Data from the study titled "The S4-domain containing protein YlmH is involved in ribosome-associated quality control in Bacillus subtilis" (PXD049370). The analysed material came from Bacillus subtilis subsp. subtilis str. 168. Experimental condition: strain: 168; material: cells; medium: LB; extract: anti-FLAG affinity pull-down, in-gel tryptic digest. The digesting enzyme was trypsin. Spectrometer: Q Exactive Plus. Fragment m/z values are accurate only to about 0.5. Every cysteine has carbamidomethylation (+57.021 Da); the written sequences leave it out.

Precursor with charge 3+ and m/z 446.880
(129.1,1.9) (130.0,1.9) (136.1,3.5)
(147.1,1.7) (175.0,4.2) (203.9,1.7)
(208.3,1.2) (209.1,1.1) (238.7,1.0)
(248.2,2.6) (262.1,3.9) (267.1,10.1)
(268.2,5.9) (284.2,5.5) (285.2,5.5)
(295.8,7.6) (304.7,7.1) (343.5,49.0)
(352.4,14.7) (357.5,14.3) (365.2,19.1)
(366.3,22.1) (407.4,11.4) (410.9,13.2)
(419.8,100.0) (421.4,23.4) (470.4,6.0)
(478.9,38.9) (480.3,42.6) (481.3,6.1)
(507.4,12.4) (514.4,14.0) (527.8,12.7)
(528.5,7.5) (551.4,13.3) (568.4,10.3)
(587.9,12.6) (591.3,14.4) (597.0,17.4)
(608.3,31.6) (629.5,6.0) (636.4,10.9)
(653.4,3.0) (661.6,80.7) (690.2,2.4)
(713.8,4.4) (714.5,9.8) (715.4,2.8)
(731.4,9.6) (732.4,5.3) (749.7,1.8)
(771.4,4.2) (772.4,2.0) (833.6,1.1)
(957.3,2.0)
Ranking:
  QRPWYQDAM(ox)K (confidence 0.99)
Modified residues: oxidation on M9
Molecular formula: C59H87N17O17S
Bond coverage: 7 of 9
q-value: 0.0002
Protein match: Methyl-accepting chemotaxis protein McpB (mcpB, P39215)
Protein positions: 137-146
Peaks accounted for:
m/z 147.1: y1
m/z 365.2: y3
m/z 480.3: y4
m/z 608.3: y5
m/z 304.7: y5(2+)
m/z 771.4: y6
m/z 957.3: y7
m/z 527.8: y8(2+)
m/z 568.4: b4
m/z 731.4: b5
m/z 366.3: b5(2+)
m/z 295.8: y5-H2O(2+)
m/z 470.4: y7-H2O(2+)
m/z 267.1: b2-H2O
m/z 421.4: b6-H2O(2+)
m/z 514.4: b8-H2O(2+)
m/z 587.9: b9-H2O(2+)
m/z 478.9: b7-H2O(2+) or y7(2+)
m/z 597.0: b9(2+) or y9-H2O(2+)
m/z 136.1: imm Y
m/z 481.3: y4 M+1
m/z 732.4: b5 M+1
m/z 772.4: y6 M+1